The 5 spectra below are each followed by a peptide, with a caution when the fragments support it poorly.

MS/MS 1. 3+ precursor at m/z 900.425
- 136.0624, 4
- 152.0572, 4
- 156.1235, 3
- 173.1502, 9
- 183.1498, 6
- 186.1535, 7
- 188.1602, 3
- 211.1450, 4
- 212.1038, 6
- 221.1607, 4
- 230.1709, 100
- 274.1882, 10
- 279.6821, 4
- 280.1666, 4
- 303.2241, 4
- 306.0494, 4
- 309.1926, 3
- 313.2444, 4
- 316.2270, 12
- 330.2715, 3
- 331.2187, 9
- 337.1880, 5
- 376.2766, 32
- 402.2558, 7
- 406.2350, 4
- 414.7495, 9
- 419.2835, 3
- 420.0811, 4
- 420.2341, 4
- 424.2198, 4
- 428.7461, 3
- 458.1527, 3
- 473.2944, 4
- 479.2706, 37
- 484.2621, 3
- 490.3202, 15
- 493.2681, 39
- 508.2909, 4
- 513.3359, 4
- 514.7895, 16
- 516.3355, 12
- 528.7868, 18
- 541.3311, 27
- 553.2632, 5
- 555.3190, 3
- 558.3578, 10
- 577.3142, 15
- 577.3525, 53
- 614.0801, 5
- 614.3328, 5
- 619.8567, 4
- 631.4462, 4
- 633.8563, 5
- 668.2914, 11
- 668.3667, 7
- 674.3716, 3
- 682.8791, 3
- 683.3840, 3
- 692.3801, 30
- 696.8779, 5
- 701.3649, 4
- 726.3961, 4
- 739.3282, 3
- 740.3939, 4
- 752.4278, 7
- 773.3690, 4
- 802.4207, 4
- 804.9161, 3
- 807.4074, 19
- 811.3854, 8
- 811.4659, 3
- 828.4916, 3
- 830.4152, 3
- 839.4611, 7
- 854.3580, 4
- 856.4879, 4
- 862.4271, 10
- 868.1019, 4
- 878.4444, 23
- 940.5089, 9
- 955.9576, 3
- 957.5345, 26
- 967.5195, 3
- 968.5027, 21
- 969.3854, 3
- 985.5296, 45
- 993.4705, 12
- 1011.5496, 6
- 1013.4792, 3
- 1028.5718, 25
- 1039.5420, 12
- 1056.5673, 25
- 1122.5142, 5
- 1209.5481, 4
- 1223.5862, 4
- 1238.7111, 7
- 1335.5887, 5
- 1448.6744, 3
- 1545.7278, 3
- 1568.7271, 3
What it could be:
* [TMT6plex]-TARPNSEAPLS[Phospho]GSEDADDSNK[TMT6plex] - 0.98
Modifications: a TMT 6/10/11-plex tag on the N-terminus, phosphorylation on S11 and a TMT 6/10/11-plex tag on K21; Theoretical neutral mass: 2698.2489 Da; Species: Mus musculus
Fragment assignments: {"y1": 376.2766, "y2": 490.3202, "y3": 577.3525, "y4": 692.3801, "y5": 807.4074, "y6": 878.4444, "y7": 993.4705, "y8": 1122.5142, "y9": 1209.5481, "b1": 331.2187, "b2": 402.2558, "b3": 558.3578, "b3++": 279.6821, "b6": 856.4879, "b6++": 428.7461, "b7": 985.5296, "b7++": 493.2681, "b8": 1056.5673, "b8++": 528.7868, "b9++": 577.3142, "b10++": 633.8563, "y2-NH3": 473.2944, "y4-H2O": 674.3716, "y11-H3PO4": 1335.5887, "y12-H3PO4": 1448.6744, "y13-H3PO4": 1545.7278, "y13-H3PO4++": 773.3690, "b3-NH3": 541.3311, "b5-NH3": 752.4278, "b6-NH3": 839.4611, "b6-NH3++": 420.2341, "b7-H2O": 967.5195, "b7-NH3": 968.5027, "b7-H2O++": 484.2621, "b8-NH3": 1039.5420, "b11-H3PO4++": 668.3667, "b12-H3PO4++": 696.8779, "b13-H3PO4++": 740.3939, "b14-H3PO4++": 804.9161, "b15-H3PO4++": 862.4271, "a1": 303.2241, "a6": 828.4916, "a7": 957.5345, "a8": 1028.5718, "PL-CO internal": 183.1498, "PL internal": 211.1450, "PN internal": 212.1038, "tag ion": 230.1709}

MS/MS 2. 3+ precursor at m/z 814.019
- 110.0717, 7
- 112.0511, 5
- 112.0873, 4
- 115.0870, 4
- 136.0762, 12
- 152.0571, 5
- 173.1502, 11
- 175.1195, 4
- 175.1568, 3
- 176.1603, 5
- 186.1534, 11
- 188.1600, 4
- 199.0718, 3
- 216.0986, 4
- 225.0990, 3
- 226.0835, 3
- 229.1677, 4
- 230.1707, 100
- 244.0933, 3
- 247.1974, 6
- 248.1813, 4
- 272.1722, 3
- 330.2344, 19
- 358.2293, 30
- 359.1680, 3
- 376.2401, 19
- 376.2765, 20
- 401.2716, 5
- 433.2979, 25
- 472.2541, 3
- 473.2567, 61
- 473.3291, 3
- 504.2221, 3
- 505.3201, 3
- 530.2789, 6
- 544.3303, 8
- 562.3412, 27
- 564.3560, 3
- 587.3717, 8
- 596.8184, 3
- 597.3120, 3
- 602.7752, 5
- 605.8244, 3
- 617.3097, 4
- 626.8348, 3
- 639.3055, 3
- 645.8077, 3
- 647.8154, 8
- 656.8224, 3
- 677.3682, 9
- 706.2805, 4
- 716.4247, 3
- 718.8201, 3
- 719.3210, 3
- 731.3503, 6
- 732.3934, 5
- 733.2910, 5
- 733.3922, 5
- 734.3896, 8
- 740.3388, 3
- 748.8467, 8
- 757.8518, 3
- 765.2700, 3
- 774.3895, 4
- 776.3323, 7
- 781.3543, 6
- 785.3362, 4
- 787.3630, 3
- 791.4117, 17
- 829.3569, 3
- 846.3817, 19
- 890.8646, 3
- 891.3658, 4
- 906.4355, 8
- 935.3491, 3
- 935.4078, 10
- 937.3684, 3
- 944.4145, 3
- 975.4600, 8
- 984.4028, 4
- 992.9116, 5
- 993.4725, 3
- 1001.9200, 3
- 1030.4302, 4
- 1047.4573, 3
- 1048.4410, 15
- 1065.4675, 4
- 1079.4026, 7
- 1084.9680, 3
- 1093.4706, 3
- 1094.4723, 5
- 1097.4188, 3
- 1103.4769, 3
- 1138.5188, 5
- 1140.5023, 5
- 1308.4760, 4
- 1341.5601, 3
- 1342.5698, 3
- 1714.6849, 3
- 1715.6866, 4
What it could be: no confident match

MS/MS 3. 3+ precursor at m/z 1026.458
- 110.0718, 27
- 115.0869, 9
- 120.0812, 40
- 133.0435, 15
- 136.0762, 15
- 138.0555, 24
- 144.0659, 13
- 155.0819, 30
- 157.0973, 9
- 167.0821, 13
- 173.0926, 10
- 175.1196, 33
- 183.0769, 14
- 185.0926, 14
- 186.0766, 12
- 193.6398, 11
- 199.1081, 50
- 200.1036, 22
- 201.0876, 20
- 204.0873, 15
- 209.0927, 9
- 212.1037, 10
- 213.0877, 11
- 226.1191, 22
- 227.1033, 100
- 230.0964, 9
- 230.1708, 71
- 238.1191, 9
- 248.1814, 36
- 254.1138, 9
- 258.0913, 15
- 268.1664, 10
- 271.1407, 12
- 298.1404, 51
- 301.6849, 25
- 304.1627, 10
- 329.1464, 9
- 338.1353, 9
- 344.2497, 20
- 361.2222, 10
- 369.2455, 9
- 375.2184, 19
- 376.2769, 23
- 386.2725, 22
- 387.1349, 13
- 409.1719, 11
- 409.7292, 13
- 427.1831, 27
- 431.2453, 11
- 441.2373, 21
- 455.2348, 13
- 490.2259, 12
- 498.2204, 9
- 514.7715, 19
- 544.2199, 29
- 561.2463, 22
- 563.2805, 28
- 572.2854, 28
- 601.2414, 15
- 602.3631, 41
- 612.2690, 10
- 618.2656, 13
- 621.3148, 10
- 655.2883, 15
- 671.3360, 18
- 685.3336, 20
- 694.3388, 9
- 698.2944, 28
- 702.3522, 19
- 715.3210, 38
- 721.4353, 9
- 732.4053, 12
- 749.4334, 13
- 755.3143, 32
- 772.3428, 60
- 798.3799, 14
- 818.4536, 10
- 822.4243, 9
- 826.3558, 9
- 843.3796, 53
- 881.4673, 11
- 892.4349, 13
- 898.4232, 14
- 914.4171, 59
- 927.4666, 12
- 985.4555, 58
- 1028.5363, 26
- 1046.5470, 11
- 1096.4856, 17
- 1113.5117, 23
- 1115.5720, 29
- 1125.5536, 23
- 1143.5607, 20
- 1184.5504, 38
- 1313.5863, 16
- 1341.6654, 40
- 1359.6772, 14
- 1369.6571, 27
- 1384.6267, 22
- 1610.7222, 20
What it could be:
* [TMT6plex]-RFS[Phospho]FC[Carbamidomethyl]FSPEPEAEAQAAAGPGPC[Carbamidomethyl]ER - 0.95
Modifications: a TMT 6/10/11-plex tag on the N-terminus, phosphorylation on S3, carbamidomethylation on C5 and carbamidomethylation on C23; Theoretical neutral mass: 3076.3411 Da; Species: Mus musculus
Fragment assignments: {"y1": 175.1196, "y2": 304.1627, "y4": 561.2463, "y5": 618.2656, "y6": 715.3210, "y7": 772.3428, "y8": 843.3796, "y9": 914.4171, "y10": 985.4555, "y11": 1113.5117, "y12": 1184.5504, "y13": 1313.5863, "y14": 1384.6267, "y16": 1610.7222, "b1": 386.2725, "b1++": 193.6398, "y4-NH3": 544.2199, "y5-NH3": 601.2414, "y6-NH3": 698.2944, "y7-NH3": 755.3143, "y8-NH3": 826.3558, "y11-NH3": 1096.4856, "b3-H3PO4": 602.3631, "b3-H3PO4++": 301.6849, "b4-H3PO4": 749.4334, "b4-H3PO4++": 375.2184, "b5-H3PO4++": 455.2348, "b7-H3PO4": 1143.5607, "b7-H3PO4++": 572.2854, "b7-H2O++": 612.2690, "b9-H3PO4": 1369.6571, "b9-H3PO4++": 685.3336, "b11-H3PO4++": 798.3799, "b13-H3PO4++": 898.4232, "GP internal": 155.0819, "SP-CO internal": 157.0973, "SP-H2O internal": 167.0821, "EA-CO internal": 173.0926, "EA-H2O internal": 183.0769, "SP internal": 185.0926, "PE-CO internal": 199.1081, "AQ internal": 200.1036, "EA internal": 201.0876, "PE-H2O internal": 209.0927, "GPG internal": 212.1037, "AGP internal": 226.1191, "PE internal": 227.1033, "PC[Carbamidomethyl]-CO internal": 230.0964, "PC[Carbamidomethyl] internal": 258.0913, "AQA internal": 271.1407, "PEA internal": 298.1404, "EAQ internal": 329.1464, "PC[Carbamidomethyl]E internal": 387.1349, "EPEA internal": 427.1831, "PEAEA internal": 498.2204, "Imm-F": 120.0812, "Imm-C(cam)": 133.0435, "tag ion": 230.1708}

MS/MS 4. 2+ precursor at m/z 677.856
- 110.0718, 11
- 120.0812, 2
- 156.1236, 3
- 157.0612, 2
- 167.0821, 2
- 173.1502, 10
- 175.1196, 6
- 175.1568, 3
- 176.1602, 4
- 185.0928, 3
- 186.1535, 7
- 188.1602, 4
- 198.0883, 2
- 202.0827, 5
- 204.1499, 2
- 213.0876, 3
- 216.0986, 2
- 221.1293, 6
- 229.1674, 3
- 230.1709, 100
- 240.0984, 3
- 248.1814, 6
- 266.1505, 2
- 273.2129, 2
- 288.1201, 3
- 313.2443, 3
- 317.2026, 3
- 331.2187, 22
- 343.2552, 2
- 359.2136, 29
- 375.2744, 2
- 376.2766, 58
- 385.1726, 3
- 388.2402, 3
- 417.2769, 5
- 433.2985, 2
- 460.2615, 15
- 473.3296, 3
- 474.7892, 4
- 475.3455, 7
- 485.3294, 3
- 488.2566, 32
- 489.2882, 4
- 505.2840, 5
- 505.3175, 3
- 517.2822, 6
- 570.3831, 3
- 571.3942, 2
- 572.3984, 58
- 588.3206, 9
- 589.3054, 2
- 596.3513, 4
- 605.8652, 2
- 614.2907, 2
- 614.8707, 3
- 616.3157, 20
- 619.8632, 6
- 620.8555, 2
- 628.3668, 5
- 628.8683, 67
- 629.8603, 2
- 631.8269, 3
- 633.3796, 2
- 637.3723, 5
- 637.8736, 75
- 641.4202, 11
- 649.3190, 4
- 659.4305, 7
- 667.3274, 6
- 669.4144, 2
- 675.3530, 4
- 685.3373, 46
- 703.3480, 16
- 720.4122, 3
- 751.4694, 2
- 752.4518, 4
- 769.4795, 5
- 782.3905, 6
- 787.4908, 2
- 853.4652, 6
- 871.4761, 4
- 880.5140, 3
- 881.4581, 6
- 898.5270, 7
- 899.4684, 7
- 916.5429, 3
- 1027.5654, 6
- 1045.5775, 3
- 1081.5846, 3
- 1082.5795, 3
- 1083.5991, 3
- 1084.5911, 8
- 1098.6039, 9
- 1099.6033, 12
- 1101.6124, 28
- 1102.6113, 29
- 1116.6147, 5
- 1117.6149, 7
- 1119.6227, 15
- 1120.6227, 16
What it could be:
* [TMT6plex]-EEQS[Phospho]PVK[TMT6plex] - 0.99
Modifications: a TMT 6/10/11-plex tag on the N-terminus, phosphorylation on S4 and a TMT 6/10/11-plex tag on K7; Theoretical neutral mass: 1353.6947 Da; Species: Mus musculus
Fragment assignments: {"y1": 376.2766, "y2": 475.3455, "y3": 572.3984, "b1": 359.2136, "b2": 488.2566, "b3": 616.3157, "y4-H3PO4": 641.4202, "y5-H3PO4": 769.4795, "y6-H3PO4": 898.5270, "b4-H3PO4": 685.3373, "b5-H3PO4": 782.3905, "b6-H3PO4": 881.4581, "a1": 331.2187, "a2": 460.2615, "a3": 588.3206, "prec-H3PO4++": 628.8683, "tag ion": 230.1709}

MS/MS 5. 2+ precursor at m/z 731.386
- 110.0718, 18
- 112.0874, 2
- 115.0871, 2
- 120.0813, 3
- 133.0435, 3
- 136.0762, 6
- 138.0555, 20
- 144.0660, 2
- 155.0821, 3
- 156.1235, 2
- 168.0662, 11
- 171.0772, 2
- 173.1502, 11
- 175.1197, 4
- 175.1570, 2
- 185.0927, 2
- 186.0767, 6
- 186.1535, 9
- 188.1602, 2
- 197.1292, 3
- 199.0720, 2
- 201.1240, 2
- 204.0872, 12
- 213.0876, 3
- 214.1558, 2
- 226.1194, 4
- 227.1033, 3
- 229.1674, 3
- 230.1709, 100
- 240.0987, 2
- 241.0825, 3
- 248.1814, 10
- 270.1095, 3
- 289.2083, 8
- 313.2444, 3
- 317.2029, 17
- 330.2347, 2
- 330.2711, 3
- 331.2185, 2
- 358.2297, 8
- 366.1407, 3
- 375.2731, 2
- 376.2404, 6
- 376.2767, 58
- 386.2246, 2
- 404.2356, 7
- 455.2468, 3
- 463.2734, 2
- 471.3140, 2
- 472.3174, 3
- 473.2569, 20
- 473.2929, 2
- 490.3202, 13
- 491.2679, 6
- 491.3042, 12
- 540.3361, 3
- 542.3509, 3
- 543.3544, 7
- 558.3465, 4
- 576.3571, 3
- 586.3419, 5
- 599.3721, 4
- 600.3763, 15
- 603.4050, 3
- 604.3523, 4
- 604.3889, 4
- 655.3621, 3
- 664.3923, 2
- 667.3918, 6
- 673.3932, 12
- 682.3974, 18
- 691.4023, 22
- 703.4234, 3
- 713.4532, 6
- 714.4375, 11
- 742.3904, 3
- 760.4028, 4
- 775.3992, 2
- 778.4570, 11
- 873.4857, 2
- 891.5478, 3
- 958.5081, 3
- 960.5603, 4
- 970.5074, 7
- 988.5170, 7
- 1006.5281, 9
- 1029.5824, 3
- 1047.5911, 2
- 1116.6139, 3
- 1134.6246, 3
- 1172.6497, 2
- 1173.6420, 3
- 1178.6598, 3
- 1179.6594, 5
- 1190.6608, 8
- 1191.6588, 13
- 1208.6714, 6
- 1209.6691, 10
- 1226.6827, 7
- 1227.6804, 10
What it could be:
* [TMT6plex]-SSSIS[Phospho]SIDK[TMT6plex] - 0.40
* [TMT6plex]-SSS[Phospho]ISSIDK[TMT6plex] - 0.35
* [TMT6plex]-SSSISS[Phospho]IDK[TMT6plex] - 0.20
Localization is not certain.
Species: Mus musculus
Fragment assignments (top candidate): {"y1": 376.2767, "y2": 491.3042, "y3": 604.3889, "b1": 317.2029, "b2": 404.2356, "b3": 491.2679, "b4": 604.3523, "y2-H2O": 473.2929, "y7-H3PO4": 960.5603, "y8-H3PO4": 1047.5911, "b2-H2O": 386.2246, "b3-H2O": 473.2569, "b4-H2O": 586.3419, "b6-H3PO4": 760.4028, "b7-H3PO4": 873.4857, "b8-H3PO4": 988.5170, "a1": 289.2083, "a2": 376.2404, "a3": 463.2734, "a4": 576.3571, "prec-H3PO4++": 682.3974, "tag ion": 230.1709}

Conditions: Organism: Mus musculus.